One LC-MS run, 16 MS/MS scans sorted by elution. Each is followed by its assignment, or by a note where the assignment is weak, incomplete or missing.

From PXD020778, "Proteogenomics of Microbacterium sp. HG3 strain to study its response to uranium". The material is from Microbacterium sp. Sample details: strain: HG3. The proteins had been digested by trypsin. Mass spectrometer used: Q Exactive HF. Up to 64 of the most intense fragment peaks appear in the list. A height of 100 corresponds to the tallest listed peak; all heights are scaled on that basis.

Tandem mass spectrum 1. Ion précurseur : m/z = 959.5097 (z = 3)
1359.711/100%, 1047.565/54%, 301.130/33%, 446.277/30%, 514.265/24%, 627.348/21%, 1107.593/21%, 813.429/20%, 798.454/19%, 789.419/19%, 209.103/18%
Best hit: RVIVNTDAHTPVAAAPSQPSNAVVAYAR isolated at M+1 60%
Precursor neutral mass: 2875.507 Da (M+1 peak)
Identified fragments:
mz,ion
1359.71,y13
1047.57,y10
1107.59,b10
798.45,b7
209.10,AH internal

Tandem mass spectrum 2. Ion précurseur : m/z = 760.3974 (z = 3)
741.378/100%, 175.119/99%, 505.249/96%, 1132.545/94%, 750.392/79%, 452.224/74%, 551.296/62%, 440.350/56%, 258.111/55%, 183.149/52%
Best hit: AATHAVAQPLSVYEVHVGSWR isolated at M+1 90%
Elemental formula: C103H156N30O29 | Precursor neutral mass: 2278.170 Da (M+1 peak)
Identified fragments:
mz,ion
741.38,y6
175.12,y1
505.25,y4
1132.55,y9
750.39,b8
452.22,b5
551.30,b6

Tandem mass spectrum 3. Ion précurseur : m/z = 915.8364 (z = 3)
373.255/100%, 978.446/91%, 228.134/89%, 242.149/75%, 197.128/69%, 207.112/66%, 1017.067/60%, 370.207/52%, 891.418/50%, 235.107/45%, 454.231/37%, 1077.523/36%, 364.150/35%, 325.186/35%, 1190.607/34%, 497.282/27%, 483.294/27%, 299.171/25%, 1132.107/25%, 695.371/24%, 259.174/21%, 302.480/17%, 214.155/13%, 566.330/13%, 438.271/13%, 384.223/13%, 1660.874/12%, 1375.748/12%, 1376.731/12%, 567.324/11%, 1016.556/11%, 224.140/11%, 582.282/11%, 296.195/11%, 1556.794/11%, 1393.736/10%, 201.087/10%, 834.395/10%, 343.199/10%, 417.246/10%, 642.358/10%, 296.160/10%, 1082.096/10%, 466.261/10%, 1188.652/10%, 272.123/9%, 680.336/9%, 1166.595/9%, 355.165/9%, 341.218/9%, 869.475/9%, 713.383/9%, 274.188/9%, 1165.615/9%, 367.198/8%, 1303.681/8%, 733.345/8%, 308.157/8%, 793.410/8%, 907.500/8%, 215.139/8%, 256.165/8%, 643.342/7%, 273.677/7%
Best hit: no peptide assigned
Precursor neutral mass: 2744.487 Da

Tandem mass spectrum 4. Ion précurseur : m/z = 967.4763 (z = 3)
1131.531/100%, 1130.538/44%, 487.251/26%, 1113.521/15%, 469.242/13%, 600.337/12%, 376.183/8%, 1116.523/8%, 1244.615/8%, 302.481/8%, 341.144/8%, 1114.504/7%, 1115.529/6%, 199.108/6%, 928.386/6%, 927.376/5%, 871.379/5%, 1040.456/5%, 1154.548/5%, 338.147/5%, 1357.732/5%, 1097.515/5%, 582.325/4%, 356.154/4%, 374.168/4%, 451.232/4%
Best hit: ASQSLTLAKNDDYWGDAALLDTVEFR isolated at M+1 55%
Precursor neutral mass: 2899.407 Da (M+1 peak)
Identified fragments:
mz,ion
487.25,b5
469.24,b5-H2O
1116.52,b21-NH3^2
1244.62,b12
356.15,b4-H2O
374.17,b4
451.23,y3

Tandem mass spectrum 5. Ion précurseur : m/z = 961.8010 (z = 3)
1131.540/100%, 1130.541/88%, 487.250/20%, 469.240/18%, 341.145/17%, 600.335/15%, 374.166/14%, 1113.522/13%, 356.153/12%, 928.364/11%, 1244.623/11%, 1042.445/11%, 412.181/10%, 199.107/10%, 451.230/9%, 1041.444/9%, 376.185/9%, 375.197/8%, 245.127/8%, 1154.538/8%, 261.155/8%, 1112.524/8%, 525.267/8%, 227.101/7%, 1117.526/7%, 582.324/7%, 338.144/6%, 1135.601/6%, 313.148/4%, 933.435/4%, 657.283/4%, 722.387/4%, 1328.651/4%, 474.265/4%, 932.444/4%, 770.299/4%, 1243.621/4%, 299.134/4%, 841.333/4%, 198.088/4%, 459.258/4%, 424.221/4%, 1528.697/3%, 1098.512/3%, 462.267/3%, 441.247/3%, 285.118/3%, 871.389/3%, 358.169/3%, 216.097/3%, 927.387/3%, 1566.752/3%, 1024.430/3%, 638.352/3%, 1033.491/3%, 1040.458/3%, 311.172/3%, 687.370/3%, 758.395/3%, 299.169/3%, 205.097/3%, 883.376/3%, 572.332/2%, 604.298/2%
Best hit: GSASAIISAN(+0.98)GGEPENALIPTNTNEVNGGK 75%; alternatively GSASAIISANGGEPEN(+0.98)ALIPTNTNEVNGGK 10%
Same sequence; the site is what is uncertain.
Precursor neutral mass: 2882.381 Da
Identified fragments, assuming the first:
mz,ion
1131.54,y11 M+1
1130.54,y11
487.25,b6
469.24,b6-H2O
341.15,PEN internal
600.34,b7
374.17,b5
1113.52,y11-NH3
356.15,b5-H2O
412.18,PENA internal
199.11,PT internal
375.20,y4
261.16,y3
1112.52,y11-H2O
525.27,PENAL internal
227.10,EP internal
582.32,b7-H2O
313.15,PTN internal
657.28,PTNTNE internal
474.27,y5
932.44,y9
1243.62,y12
198.09,b3-H2O
459.26,a6
1098.51,b13-H2O
285.12,b4-H2O
358.17,y4-NH3
216.10,b3
638.35,PENALI internal
1033.49,y10
687.37,b8
758.40,b9
299.17,NAL internal

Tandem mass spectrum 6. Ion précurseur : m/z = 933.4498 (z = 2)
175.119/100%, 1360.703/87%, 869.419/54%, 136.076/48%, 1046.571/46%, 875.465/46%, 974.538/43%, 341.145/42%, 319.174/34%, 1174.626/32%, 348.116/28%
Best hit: EASAM(+15.99)WQ(+0.98)AVTDAVGISGR 50%; alternatively EASAM(+15.99)WQAVTDAVGISGR isolated at M+1 30%
A deamidated peptide is hard to tell from a heavier isotope of the unmodified one.
Precursor neutral mass: 1864.885 Da
Identified fragments, assuming the first:
mz,ion
175.12,y1
1360.70,y13
875.47,y9
974.54,y10
341.15,b4-H2O
319.17,y3
1174.63,y12

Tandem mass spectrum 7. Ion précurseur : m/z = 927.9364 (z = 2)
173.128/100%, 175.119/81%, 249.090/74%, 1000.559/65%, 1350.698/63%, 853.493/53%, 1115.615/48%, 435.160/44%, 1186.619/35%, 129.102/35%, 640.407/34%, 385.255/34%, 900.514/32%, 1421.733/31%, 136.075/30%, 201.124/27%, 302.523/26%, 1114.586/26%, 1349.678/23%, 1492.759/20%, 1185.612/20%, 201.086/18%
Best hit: no peptide assigned
Precursor neutral mass: 1853.858 Da

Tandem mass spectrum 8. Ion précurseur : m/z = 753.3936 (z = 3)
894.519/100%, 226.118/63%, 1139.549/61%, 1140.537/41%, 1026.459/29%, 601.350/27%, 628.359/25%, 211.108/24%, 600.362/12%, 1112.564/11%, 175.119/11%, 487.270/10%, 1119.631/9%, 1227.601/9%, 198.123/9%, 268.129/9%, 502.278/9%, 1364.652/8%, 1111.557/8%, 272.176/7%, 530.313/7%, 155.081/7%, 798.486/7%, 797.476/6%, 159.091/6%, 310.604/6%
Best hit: IN(-17.03)GEDPGRGFLPQPGPIHVFK 40%
Precursor neutral mass: 2257.159 Da
Identified fragments:
mz,ion
894.52,y8
226.12,PQ internal
1139.55,b11
1026.46,b10
601.35,PGPIHV internal
628.36,PGRGFL internal
211.11,b2
1112.56,a11 M+1
1119.63,y10
198.12,PQ-CO internal
268.13,b3
502.28,PGPIH internal
1364.65,b13
1111.56,a11
530.31,y4
155.08,PG internal
798.49,y7 M+1
797.48,y7

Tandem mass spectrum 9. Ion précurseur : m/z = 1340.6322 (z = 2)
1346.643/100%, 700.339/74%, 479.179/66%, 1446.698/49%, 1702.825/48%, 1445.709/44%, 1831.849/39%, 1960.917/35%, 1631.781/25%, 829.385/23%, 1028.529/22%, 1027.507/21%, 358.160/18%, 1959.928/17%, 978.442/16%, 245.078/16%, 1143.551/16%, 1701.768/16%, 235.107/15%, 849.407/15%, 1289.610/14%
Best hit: SFDEIKEEAN(+0.98)AVGFDVVEGPNGEAR 80%; alternatively SFDEIKEEANAVGFDVVEGPNGEAR isolated at M+1 10%
A deamidated peptide is hard to tell from a heavier isotope of the unmodified one.
Precursor neutral mass: 2679.250 Da
Identified fragments, assuming the first:
mz,ion
1346.64,y13
700.34,y7
479.18,b4
1702.83,y17
1445.71,y14
1831.85,y18
1960.92,y19
1631.78,y16
829.39,y8
1027.51,y10
358.16,DEI internal
978.44,b8
245.08,DE internal
235.11,b2
849.41,b7
1289.61,y12

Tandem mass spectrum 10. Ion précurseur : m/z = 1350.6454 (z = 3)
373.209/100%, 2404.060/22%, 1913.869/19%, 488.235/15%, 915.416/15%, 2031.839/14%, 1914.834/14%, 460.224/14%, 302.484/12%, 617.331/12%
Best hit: IIGTGMLGNATPATSFLPETYPNYHEASTVYTYDPEK isolated at M+1 50%; alternatively IIGTGMLGN(+0.98)ATPATSFLPETYPNYHEASTVYTYDPEK 5%
A deamidated peptide is hard to tell from a heavier isotope of the unmodified one.
Precursor neutral mass: 4048.914 Da (M+1 peak)
Identified fragments, assuming the first:
mz,ion
373.21,y3
2404.06,y20
1913.87,y16
488.24,y4
915.42,y7
617.33,PATSFL internal

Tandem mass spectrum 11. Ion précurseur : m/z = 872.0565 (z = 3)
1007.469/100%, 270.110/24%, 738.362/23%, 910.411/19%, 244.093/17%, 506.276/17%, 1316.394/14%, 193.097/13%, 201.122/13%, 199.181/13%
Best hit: GADLLC(+57.02)IDEFELDDPGDTMVMTR isolated at M+1 60%
Precursor neutral mass: 2613.148 Da (M+1 peak)
Identified fragments:
mz,ion
1007.47,y9
270.11,DPG internal
738.36,y6
910.41,y8
244.09,b3
506.28,y4

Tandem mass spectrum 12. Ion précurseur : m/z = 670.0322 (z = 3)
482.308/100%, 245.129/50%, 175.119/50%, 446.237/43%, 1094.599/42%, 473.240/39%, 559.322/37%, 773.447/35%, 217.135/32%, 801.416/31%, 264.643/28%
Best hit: PFLDTNIIGTYTLLEAAR 90%
Elemental formula: C92H146N22O28 | Precursor neutral mass: 2007.075 Da
Identified fragments:
mz,ion
245.13,b2
175.12,y1
446.24,y4
473.24,b4
559.32,y5
773.45,y7
217.14,a2
801.42,b7

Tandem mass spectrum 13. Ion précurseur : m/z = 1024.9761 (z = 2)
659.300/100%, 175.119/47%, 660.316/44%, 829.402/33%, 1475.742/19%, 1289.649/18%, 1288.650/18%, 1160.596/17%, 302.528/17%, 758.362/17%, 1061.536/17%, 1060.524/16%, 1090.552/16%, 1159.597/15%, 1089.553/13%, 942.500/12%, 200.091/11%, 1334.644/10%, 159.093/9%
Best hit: ASDN(+0.98)WWQAFLAVPEEER 50%; alternatively ASDNWWQAFLAVPEEER isolated at M+1 35%
A deamidated peptide is hard to tell from a heavier isotope of the unmodified one.
Precursor neutral mass: 2047.938 Da
Identified fragments, assuming the first:
mz,ion
659.30,y5
175.12,y1
829.40,y7
1289.65,y11 M+1
1288.65,y11
1160.60,y10
758.36,y6
1090.55,y9 M+1
1089.55,y9
942.50,y8
159.09,imm(W)

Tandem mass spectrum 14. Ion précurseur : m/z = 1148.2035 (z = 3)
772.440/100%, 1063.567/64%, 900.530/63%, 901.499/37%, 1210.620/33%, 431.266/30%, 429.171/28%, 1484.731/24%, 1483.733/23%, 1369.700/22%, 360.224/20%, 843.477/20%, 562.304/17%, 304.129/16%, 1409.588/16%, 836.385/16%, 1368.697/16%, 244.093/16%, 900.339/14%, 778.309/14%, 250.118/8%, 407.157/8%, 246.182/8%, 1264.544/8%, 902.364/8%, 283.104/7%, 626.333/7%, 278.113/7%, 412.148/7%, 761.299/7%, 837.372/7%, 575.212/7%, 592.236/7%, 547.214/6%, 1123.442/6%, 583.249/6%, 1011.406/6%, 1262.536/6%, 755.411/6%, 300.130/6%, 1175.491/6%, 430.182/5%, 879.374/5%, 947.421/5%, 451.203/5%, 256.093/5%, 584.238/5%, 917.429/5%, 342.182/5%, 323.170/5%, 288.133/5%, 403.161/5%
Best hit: NANEYWTKDW(+15.99)VNYGTVDGTFYGAPLMANVK isolated at M+2 75%; alternatively NANEYW(+15.99)TKDWVNYGTVDGTFYGAPLMANVK isolated at M+2 20%
Same sequence; the site is what is uncertain.
Precursor neutral mass: 3441.589 Da (M+2 peak)
Identified fragments, assuming the first:
mz,ion
772.44,y7
1063.57,y10
1210.62,y11
431.27,y4
429.17,b4
1484.73,y14 M+1
1483.73,y14
1369.70,y13 M+1
360.22,y3
843.48,y8
562.30,y5
1368.70,y13
244.09,NE internal
778.31,b6
250.12,NY-CO internal
407.16,NEY internal
246.18,y2
283.10,b3-NH3
626.33,PLMANV internal
278.11,NY internal
412.15,b4-NH3
761.30,b6-NH3
575.21,b5-NH3
592.24,b5
1262.54,b21-NH3^2
755.41,y7-NH3
300.13,b3
879.37,b7
288.13,WT internal

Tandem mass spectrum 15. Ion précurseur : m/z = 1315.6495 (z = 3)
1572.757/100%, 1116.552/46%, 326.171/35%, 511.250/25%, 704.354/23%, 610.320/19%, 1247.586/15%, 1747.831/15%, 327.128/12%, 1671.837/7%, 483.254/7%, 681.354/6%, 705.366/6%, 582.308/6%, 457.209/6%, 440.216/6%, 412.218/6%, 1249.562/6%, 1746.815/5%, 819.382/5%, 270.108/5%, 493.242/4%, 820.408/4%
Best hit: GGM(+15.99)QPQSFSETLLEGLAPDGGLAVPEVMPTVDGETLER isolated at M+1 55%
Precursor neutral mass: 3943.927 Da (M+1 peak)
Identified fragments:
mz,ion
1572.76,y14
1116.55,y10
326.17,VPE internal
511.25,PDGGLA internal
704.35,y6
1247.59,y11
327.13,PDGG internal
1671.84,y15
457.21,PEVM internal
440.22,PDGGL internal
819.38,y7
270.11,PDG internal

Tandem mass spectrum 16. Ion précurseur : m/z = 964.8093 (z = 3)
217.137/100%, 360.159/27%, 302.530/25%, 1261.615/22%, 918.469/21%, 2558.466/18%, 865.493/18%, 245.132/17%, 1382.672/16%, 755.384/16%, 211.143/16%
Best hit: MIDEPLPEALSAEINAVLDDAGVHTDR isolated at M+1 60%
Precursor neutral mass: 2891.406 Da (M+1 peak)
Identified fragments:
mz,ion
217.14,a2
360.16,b3
245.13,b2
1382.67,y13
755.38,y7
211.14,PL internal